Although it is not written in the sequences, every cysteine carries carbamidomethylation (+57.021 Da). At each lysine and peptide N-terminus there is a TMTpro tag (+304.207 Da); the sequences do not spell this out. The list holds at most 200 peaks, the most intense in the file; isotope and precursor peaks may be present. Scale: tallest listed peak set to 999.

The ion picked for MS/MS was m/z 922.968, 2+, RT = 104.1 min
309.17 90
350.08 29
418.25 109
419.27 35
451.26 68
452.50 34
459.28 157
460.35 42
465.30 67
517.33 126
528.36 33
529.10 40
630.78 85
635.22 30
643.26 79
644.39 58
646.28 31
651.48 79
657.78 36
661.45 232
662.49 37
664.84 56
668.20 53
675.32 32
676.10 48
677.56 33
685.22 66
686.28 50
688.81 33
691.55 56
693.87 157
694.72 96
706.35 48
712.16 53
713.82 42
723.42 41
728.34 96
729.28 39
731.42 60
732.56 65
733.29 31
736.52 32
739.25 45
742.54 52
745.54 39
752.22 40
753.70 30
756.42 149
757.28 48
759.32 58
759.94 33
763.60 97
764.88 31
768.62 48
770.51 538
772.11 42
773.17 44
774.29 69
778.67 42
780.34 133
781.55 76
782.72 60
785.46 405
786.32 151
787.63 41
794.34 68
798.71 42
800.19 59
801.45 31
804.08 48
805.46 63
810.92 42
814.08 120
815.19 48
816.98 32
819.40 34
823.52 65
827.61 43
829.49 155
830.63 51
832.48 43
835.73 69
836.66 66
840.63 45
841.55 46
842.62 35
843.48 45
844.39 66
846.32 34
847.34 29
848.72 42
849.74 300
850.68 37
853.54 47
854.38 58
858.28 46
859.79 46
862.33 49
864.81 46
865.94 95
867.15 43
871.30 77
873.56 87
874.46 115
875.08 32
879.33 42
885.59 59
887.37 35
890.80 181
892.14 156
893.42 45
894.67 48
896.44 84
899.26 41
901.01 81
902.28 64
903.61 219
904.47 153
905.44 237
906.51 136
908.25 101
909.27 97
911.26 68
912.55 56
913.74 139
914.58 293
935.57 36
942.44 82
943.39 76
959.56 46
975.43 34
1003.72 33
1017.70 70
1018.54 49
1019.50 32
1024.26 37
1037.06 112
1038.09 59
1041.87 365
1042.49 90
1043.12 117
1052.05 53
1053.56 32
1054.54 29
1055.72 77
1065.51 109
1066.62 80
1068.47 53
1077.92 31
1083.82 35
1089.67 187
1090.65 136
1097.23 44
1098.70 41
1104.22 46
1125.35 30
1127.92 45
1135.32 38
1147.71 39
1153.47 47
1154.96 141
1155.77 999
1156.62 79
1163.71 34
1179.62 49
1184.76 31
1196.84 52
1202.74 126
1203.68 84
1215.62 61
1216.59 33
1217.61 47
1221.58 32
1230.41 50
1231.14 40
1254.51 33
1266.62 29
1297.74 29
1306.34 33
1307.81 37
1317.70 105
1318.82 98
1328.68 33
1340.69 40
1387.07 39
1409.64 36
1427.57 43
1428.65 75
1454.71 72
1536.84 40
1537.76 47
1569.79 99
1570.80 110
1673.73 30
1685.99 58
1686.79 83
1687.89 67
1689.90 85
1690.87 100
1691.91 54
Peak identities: y(5) = 643.26 | y(6) +I = 756.42 | y(8) +AD = 942.44 | y(11) +TGD = 1215.62 | y(12) +I = 1328.68 | b(1) +I = 418.25 | b(2) +V = 517.33 | b(6) = 903.61 | b(8) +AD = 1089.67 | b(9) +I = 1202.74 | b(10) +D = 1317.70 | b(12) +HD = 1569.79 | b(12) 2+ = 785.46 | y(7)-NH3 = 854.38 | y(13)-H2O = 1409.64 | b(5)-H2O = 770.51 | b(6)-H2O = 885.59 | b(9)-H2O = 1184.76 | b(1) iso1 = 419.27 | y(6) iso1 = 757.28 | b(6) iso1 = 904.47 | b(8) iso1 = 1090.65 | b(9) iso1 = 1203.68 | y(11) iso1 = 1216.59 | b(10) iso1 = 1318.82 | b(12) iso1 = 1570.80
Assignment: IVITGDADIDHDQE (99%)
Mods: only the fixed ones; Formula: C72[13C]7H126N18[15N]2O30; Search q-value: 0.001; Order not fixed by the main ion series: T4-D6, A7-D8, H11-D12, Q13-E14

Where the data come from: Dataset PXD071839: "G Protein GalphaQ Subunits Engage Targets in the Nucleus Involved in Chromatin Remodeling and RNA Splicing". The sample comes from Homo sapiens. Protease used: trypsin. Spectra were recorded on Orbitrap Fusion using CID fragmentation. Fragments were measured at unit resolution, so match them within 0.5 m/z.